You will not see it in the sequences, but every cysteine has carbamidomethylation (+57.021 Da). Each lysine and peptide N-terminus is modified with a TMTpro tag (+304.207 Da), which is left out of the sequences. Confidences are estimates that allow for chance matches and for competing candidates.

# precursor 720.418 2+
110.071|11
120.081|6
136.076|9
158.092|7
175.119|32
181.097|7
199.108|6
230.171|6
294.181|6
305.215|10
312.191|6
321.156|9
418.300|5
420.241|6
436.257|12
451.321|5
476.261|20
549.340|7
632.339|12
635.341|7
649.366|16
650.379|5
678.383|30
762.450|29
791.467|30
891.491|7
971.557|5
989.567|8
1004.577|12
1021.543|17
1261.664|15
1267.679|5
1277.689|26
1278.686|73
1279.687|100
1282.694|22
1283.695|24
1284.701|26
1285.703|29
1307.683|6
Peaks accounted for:
y1: 175.119
y5: 649.366
y6: 762.450
y7: 891.491
y8: 1004.577
b1: 436.257
b2: 549.340
b3: 678.383
b4: 791.467
b6: 989.567
y1-NH3: 158.092
y2-NH3: 321.156
y5-NH3: 632.339
b6-H2O: 971.557
a3: 650.379
internal-LPT-H2O: 294.181
internal-LPT: 312.191
imm Y: 136.076
intact tag: 305.215
Assignment: MLELPTIYR
Assignment confidence: very strong
Competing matches: n/a
Modified residues: only the fixed ones
Elemental formula: C60[13C]7H111N13[15N]2O17S
Theoretical neutral mass: 1438.8179 Da
Bond coverage: 6 of 8
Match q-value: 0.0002
Species: Homo sapiens
Measured neutral mass: 1438.821 Da

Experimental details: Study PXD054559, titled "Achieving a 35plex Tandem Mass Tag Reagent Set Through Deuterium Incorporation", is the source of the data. The sample was obtained from Homo sapiens. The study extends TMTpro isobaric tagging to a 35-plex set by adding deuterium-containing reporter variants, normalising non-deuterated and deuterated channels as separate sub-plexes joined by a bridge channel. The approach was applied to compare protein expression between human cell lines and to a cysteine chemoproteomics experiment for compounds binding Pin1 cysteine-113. Sample details: material: cells. Enzyme used for proteolysis: trypsin. Fragmentation used: HCD.